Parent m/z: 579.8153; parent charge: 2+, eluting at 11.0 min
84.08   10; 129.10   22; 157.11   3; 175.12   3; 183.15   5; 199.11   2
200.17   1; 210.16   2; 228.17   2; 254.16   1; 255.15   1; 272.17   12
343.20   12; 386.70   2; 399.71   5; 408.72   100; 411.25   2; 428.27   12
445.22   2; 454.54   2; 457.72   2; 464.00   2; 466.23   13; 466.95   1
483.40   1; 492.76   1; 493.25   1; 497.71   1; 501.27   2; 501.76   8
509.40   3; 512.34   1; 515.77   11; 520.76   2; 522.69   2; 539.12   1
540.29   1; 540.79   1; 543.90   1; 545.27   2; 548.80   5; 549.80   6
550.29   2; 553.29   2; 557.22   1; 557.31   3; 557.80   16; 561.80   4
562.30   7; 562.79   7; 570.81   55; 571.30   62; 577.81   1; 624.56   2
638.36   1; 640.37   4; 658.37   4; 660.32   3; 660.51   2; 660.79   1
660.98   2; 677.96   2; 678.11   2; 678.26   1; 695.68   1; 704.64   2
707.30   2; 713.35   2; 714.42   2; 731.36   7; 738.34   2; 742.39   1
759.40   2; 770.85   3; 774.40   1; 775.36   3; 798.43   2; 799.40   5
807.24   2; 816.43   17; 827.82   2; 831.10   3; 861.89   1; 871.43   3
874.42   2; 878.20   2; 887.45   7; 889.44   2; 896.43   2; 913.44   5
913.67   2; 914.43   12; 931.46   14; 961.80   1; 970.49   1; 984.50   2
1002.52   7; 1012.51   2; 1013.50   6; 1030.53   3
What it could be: {"KVDGTTERPR": "99%"}
Mods: none
Elemental formula: C47H83N17O17
Monoisotopic mass: 1157.6153 Da
Explained intensity: 69%
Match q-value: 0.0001
Protein: Large ribosomal subunit protein uL18c (KIW84_010377, A0A9D5BBD9)
Protein positions: 61-70
Observed mass: 1157.616 Da
Order not fixed by the main ion series: G4-T5
Explained peaks: [(408.72, "y(7)^2"), (571.30, "prec-17^2"), (570.81, "prec-18^2"), (816.43, "y(7)"), (931.46, "y(8)"), (466.23, "y(8)^2"), (914.43, "y(8)-17"), (428.27, "y(3)"), (343.20, "b(3)"), (272.17, "y(2)"), (515.77, "y(9)^2"), (84.08, "imm(K-17)"), (887.45, "b(8)"), (731.36, "b(7)"), (1013.50, "y(9)-17"), (799.40, "y(7)-17"), (399.71, "y(7)-18^2"), (913.44, "y(8)-18"), (658.37, "y(5)"), (557.31, "y(4)"), (1030.53, "y(9)"), (175.12, "y(1)"), (157.11, "y(1)-18"), (228.17, "b(2)"), (984.50, "b(9)"), (1012.51, "y(9)-18"), (210.16, "b(2)-18"), (457.72, "y(8)-17^2"), (713.35, "b(7)-18"), (411.25, "y(3)-17"), (501.27, "b(5)"), (798.43, "y(7)-18"), (255.15, "y(2)-17"), (742.39, "y(6)-17"), (540.29, "y(4)-17"), (254.16, "y(2)-18"), (200.17, "a(2)"), (492.76, "b(9)^2")]

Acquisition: In terms of species, the sample is from Lathyrus oleraceus. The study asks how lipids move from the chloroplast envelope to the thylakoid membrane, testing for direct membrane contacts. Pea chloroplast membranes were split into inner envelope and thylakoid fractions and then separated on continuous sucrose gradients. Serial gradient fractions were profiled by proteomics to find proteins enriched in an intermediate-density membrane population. The sample: material: chloroplast membrane fraction; extract: sucrose gradient membrane fraction, in-gel tryptic digest. Digestion was done with trypsin. MS used: Orbitrap Eclipse.